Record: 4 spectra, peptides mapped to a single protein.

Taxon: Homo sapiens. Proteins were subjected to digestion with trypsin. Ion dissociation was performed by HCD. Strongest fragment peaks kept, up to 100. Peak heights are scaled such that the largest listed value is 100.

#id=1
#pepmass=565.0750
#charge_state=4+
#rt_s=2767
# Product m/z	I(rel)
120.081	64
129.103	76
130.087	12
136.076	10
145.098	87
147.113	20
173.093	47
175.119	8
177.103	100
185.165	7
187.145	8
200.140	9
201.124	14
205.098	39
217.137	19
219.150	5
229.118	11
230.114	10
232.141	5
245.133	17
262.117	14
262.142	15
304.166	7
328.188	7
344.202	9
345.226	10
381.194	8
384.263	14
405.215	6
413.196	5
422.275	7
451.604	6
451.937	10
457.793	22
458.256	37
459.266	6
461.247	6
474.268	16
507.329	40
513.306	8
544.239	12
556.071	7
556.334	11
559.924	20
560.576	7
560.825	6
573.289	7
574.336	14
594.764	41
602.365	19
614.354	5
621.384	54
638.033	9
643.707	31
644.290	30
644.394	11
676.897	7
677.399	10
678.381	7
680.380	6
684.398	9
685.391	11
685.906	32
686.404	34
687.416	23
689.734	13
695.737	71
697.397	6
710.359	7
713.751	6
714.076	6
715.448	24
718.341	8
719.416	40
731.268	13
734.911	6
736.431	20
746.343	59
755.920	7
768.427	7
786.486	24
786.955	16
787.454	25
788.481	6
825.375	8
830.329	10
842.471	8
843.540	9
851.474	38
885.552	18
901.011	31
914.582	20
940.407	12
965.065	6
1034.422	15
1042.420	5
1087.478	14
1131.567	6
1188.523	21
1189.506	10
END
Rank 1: TAGVKVETTEDLVAKLKEIGR 99%
Fragment assignments: 175.119 (y(1)), 232.141 (y(2)), 345.226 (y(3)), 474.268 (y(4)), 602.365 (y(5)), 715.448 (y(6)), 843.540 (y(7)), 422.275 (y(7)^2), 914.582 (y(8)), 457.793 (y(8)^2), 507.329 (y(9)^2), 621.384 (y(11)^2), 685.906 (y(12)^2), 736.431 (y(13)^2), 786.955 (y(14)^2), 851.474 (y(15)^2), 901.011 (y(16)^2), 965.065 (y(17)^2), 643.707 (y(17)^3), 695.737 (y(19)^3), 719.416 (y(20)^3), 173.093 (b(2)), 230.114 (b(3)), 685.391 (b(7)), 676.897 (y(12)-H2O^2), 842.471 (y(15)-H2O^2), 768.427 (b(8)-H2O), 145.098 (a(2)), 560.576 (prec-H2O^4), 560.825 (prec-NH3^4), 328.188 (int DLV), 384.263 (int GVKV), 677.399 (y(12)-H2O^2 13C), 686.404 (y(12)^2 13C), 787.454 (y(14)^2 13C)

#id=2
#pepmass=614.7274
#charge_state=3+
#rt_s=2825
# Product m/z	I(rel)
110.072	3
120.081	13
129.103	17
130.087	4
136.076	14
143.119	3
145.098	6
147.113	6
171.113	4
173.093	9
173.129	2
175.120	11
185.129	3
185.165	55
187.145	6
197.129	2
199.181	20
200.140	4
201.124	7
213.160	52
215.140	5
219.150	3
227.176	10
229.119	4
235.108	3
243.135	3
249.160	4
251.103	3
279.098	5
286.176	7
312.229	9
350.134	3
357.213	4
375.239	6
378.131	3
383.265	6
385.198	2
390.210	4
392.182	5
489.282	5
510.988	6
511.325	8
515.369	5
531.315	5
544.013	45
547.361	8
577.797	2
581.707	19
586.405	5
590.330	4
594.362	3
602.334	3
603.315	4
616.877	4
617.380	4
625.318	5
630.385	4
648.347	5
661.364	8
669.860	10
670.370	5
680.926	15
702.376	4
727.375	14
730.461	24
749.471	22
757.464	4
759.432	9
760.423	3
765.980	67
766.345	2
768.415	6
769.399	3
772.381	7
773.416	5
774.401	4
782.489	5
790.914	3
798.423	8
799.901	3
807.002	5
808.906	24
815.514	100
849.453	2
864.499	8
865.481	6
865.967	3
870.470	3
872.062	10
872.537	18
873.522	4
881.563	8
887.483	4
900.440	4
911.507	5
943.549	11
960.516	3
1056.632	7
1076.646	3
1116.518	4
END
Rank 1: VLVAVKRVIDYAVKIR 99%
Fragment assignments: 175.120 (y(1)), 515.369 (y(4)), 586.405 (y(5)), 749.471 (y(6)), 375.239 (y(6)^2), 864.499 (y(7)), 1076.646 (y(9)), 616.877 (y(10)^2), 680.926 (y(11)^2), 730.461 (y(12)^2), 765.980 (y(13)^2), 510.988 (y(13)^3), 815.514 (y(14)^2), 544.013 (y(14)^3), 872.062 (y(15)^2), 581.707 (y(15)^3), 213.160 (b(2)), 312.229 (b(3)), 383.265 (b(4)), 547.361 (b(10)^2), 200.140 (y(3)-NH3^2), 757.464 (y(13)-NH3^2), 807.002 (y(14)-NH3^2), 185.165 (a(2)), 143.119 (int VA-CO), 171.113 (int VA), 201.124 (int ID-CO), 229.119 (int ID), 235.108 (int YA), 251.103 (int DY-CO), 279.098 (int DY), 350.134 (int DYA), 392.182 (int IDY), 136.076 (immonium Y), 511.325 (y(13)^3 13C), 617.380 (y(10)^2 13C)

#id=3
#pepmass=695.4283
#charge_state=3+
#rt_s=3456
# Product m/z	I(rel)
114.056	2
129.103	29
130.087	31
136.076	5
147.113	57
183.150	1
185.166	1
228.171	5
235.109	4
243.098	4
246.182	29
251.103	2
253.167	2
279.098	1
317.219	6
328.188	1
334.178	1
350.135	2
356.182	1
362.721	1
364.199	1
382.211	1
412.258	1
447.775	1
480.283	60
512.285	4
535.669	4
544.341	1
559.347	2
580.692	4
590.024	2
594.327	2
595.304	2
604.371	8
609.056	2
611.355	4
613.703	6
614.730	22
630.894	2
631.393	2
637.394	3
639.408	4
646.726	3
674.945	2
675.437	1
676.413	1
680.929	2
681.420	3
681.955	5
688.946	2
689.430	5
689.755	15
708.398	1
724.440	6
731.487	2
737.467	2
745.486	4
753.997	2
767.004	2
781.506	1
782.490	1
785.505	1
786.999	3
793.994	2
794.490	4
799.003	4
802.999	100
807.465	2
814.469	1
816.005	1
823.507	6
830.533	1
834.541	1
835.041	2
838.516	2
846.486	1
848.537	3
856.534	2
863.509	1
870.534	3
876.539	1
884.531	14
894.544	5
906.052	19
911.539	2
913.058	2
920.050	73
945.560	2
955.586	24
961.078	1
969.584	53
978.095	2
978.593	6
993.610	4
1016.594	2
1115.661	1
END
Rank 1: (ac)-AELRVLVAVKRVIDYAVK 90%
Fragment assignments: 147.113 (y(1)), 246.182 (y(2)), 317.219 (y(3)), 480.283 (y(4)), 708.398 (y(6)), 807.465 (y(7)), 631.393 (y(11)^2), 680.929 (y(12)^2), 737.467 (y(13)^2), 786.999 (y(14)^2), 614.730 (y(16)^3), 114.056 (b(1)), 243.098 (b(2)), 356.182 (b(3)), 512.285 (b(4)), 611.355 (b(5)), 724.440 (b(6)), 362.721 (b(6)^2), 823.507 (b(7)), 412.258 (b(7)^2), 894.544 (b(8)), 447.775 (b(8)^2), 993.610 (b(9)), 639.408 (b(11)^2), 688.946 (b(12)^2), 745.486 (b(13)^2), 802.999 (b(14)^2), 884.531 (b(15)^2), 920.050 (b(16)^2), 969.584 (b(17)^2), 129.103 (y(1)-H2O), 130.087 (y(1)-NH3), 228.171 (y(2)-H2O), 945.560 (y(8)-H2O), 856.534 (y(15)-NH3^2), 594.327 (b(5)-NH3), 876.539 (b(8)-H2O), 630.894 (b(11)-NH3^2), 793.994 (b(14)-H2O^2), 794.490 (b(14)-NH3^2), 911.539 (b(16)-NH3^2), 961.078 (b(17)-NH3^2), 328.188 (a(3)), 689.430 (prec-H2O^3), 689.755 (prec-NH3^3), 235.109 (int YA), 251.103 (int DY-CO), 279.098 (int DY), 334.178 (int YAV), 350.135 (int DYA), 136.076 (immonium Y)

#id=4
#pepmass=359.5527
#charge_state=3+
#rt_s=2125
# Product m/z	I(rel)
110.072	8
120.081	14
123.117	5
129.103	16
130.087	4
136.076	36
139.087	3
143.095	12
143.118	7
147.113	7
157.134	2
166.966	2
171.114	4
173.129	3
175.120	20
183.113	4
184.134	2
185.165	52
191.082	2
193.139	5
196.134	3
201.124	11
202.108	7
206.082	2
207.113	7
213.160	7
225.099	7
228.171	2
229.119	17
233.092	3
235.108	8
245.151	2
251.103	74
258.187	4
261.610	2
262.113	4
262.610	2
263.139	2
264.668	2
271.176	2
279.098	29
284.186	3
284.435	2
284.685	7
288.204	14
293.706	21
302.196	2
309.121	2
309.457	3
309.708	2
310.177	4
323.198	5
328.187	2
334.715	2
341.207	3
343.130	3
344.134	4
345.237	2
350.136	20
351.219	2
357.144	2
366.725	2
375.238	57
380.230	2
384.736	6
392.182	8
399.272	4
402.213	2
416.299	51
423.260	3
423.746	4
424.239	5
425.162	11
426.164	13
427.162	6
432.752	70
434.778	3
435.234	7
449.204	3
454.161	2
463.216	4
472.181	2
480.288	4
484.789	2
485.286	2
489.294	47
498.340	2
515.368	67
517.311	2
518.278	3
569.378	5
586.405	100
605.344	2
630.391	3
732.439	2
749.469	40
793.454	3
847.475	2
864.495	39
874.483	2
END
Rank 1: VIDYAVKIR 99%
Fragment assignments: 175.120 (y(1)), 288.204 (y(2)), 416.299 (y(3)), 515.368 (y(4)), 258.187 (y(4)^2), 586.405 (y(5)), 293.706 (y(5)^2), 749.469 (y(6)), 375.238 (y(6)^2), 864.495 (y(7)), 432.752 (y(7)^2), 489.294 (y(8)^2), 213.160 (b(2)), 328.187 (b(3)), 271.176 (y(2)-NH3), 399.272 (y(3)-NH3), 498.340 (y(4)-NH3), 569.378 (y(5)-NH3), 732.439 (y(6)-NH3), 366.725 (y(6)-NH3^2), 847.475 (y(7)-NH3), 423.746 (y(7)-H2O^2), 424.239 (y(7)-NH3^2), 480.288 (y(8)-H2O^2), 310.177 (b(3)-H2O), 185.165 (a(2)), 143.118 (int AV-CO), 171.114 (int AV), 201.124 (int ID-CO), 207.113 (int YA-CO), 228.171 (int VK), 229.119 (int ID), 235.108 (int YA), 251.103 (int DY-CO), 279.098 (int DY), 350.136 (int DYA), 392.182 (int IDY), 449.204 (int DYAV), 463.216 (int IDYA), 136.076 (immonium Y)

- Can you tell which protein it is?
  Electron transfer flavoprotein subunit beta (ETFB, P38117).

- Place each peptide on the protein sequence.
  AELRVLVAVKRVIDYAVK (2-19), VLVAVKRVIDYAVKIR (6-21), VIDYAVKIR (13-21), TAGVKVETTEDLVAKLKEIGR (234-254).

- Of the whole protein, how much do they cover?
  That is 41 of 255 residues, so 16%.